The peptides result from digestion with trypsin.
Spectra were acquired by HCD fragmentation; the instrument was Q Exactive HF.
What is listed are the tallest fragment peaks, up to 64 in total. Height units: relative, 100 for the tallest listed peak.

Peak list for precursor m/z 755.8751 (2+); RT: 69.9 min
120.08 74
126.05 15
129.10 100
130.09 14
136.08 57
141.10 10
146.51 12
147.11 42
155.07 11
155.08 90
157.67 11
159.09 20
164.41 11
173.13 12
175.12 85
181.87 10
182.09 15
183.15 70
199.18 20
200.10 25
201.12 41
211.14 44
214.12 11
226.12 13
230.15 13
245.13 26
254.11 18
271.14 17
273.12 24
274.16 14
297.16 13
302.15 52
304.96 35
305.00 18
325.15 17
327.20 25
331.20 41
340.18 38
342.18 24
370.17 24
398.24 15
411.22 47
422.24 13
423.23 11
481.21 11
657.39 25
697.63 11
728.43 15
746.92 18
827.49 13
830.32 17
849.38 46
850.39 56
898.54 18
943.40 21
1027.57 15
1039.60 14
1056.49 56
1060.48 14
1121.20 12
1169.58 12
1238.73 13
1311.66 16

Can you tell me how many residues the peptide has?
It has 13 residues.

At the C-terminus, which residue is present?
Arginine [R].

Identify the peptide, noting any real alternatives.
1) QAAAIILNMYC[Carbamidomethyl]SR (prob. 99%)

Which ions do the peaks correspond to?
136.08 → imm(Y)
175.12 → y1
182.09 → b2-H2O
200.10 → b2
214.12 → int AAA
245.13 → y2-NH3
254.11 → b3-NH3
271.14 → b3
325.15 → b4-NH3
327.20 → int AAAI
342.18 → b4
830.32 → y6
943.40 → y7
1056.49 → y8
1169.58 → y9
1311.66 → y11